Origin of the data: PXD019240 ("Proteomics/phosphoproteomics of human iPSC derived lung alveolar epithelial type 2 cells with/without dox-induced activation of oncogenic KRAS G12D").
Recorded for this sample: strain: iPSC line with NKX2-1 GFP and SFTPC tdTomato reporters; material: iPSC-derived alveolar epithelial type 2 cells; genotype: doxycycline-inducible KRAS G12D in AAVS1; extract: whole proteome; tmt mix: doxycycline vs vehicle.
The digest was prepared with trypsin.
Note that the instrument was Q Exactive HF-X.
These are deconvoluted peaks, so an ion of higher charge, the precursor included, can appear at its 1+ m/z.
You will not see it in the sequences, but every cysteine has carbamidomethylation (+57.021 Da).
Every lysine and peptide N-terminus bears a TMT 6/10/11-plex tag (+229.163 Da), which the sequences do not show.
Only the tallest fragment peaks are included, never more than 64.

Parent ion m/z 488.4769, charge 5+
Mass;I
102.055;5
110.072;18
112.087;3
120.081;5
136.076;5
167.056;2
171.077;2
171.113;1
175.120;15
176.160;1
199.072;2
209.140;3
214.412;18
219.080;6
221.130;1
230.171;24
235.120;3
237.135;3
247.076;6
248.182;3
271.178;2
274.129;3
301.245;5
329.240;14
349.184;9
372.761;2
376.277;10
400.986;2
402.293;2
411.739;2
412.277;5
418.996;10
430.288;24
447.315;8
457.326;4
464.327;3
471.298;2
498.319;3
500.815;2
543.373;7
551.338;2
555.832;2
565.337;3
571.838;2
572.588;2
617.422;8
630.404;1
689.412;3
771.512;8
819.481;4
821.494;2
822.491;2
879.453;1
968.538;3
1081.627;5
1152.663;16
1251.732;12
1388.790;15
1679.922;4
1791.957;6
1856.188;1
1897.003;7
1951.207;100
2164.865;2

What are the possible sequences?
VTLSEGPHHVALFKDSSR, almost certain, 99%

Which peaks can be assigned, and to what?
175.12: y1 +R | 349.18: y3 +SS | 968.54: y6 +FKD | 1081.63: y7 +L | 1152.66: y8 +A | 1251.73: y9 +V | 1388.79: y10 +H | 1679.92: y13 +GPH | 329.24: b1 +V | 430.29: b2 +T | 543.37: b3 +L | 630.40: b4 +S | 412.28: b2-18 | 301.25: a1 | 402.29: a2 | 102.06: imm(E) | 110.07: imm(H) | 112.09: imm(R-17) | 120.08: imm(F) | 230.17: cleaved tag